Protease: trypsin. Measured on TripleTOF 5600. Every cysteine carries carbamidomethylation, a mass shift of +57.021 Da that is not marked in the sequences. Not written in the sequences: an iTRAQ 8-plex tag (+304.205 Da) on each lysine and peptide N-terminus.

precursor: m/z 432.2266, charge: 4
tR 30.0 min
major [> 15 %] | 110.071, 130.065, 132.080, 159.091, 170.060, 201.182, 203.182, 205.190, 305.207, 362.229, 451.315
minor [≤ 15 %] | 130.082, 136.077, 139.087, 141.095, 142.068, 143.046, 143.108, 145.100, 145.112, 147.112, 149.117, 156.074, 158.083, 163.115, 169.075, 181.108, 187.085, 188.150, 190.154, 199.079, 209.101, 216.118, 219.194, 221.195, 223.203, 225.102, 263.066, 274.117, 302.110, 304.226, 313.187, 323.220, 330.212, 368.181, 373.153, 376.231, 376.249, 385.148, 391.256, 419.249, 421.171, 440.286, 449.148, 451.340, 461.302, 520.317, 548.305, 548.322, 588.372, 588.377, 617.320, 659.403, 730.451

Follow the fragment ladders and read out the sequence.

In neutral form, the 4+ precursor at m/z 432.2266 has a mass of 1724.877 Da.

y ladder (C-terminus first), start = water + proton (19.018):
y1 451.315: +432.297 = K(+304.21)
y2 588.377: +137.062 = H
y3 659.403: +71.026 = A
y4 730.451: +71.048 = A
The gap from the last y ion to the whole peptide (MH+) is 995.43, which corresponds to unidentified residues

Stepping through the b ions from the N-terminus, beginning from a proton (1.007):
b1 362.229: +361.222 = G with the terminal +304.21
b2 548.305: +186.076 = W

From b 548.305, y 730.451 and the neutral mass: 448.14 = unidentified residues

These steps get as far as GW[gap 448.14]AAHK, leaving the gaps open.

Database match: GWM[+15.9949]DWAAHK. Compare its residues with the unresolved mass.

448.14 = M[+15.9949]DW (calculated 448.142)
The peptide's calculated mass is 1724.892 Da.

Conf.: 0.98
Fragment assignments:
110.071 Imm-H
159.091 Imm-W
330.212 y3++
362.229 b1+
449.148 int. WM[+15.9949]D
451.315 y1+
520.317 a2+
548.305 b2+
588.377 y2+
659.403 y3+
730.451 y4+